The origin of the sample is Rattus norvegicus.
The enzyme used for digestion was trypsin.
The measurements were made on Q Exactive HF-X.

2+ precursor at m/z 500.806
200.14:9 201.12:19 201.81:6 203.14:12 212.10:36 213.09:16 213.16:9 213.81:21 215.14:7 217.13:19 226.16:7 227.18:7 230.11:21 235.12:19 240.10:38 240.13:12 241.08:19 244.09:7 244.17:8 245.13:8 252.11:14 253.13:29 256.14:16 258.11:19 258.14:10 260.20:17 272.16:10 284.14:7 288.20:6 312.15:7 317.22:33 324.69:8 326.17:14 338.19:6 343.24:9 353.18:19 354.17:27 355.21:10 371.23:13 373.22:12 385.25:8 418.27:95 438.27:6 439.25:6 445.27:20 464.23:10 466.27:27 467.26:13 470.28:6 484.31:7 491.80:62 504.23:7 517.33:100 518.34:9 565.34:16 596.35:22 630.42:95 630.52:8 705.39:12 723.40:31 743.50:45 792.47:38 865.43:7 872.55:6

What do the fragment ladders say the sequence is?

The precursor sits at m/z 500.806 with charge 2+, so the neutral mass is 999.597 Da.

The y series is read from the C-terminus and starts from water plus a proton (19.018):
y2 260.20: +241.18 = possibly K + L/I (order not shown)
y3 317.22: +57.02 = G
y4 418.27: +101.05 = T
y5 517.33: +99.06 = V
y6 630.42: +113.09 = L/I
y7 743.50: +113.08 = L/I
y8 872.55: +129.05 = E
From the last y ion up to MH+: 128.05 = Q

Sequence with mass gaps: QELLVTG<gap 241.18>. Mass does not tell L from I, so L stands for either.

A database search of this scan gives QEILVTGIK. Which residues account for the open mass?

Gap 241.18 -> IK (241.179)
Its calculated mass is 999.596 Da, and the precursor gives 999.597.

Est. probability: 0.99
Matched peaks: 517.33 is y5, 630.42 is y6, 418.27 is y4, 491.80 is parent-H2O^2, 743.50 is y7, 240.10 is b2-H2O, 317.22 is y3, 723.40 is b7-H2O, 466.27 is b4-H2O, 354.17 is b3-NH3, 230.11 is a2, 241.08 is b2-NH3, 201.12 is y4-NH3^2, 258.11 is b2, 353.18 is b3-H2O, 260.20 is y2, 565.34 is b5-H2O, 371.23 is internal LVTG, 467.26 is b4-NH3, 272.16 is internal TGI, 213.16 is internal LV, 872.55 is y8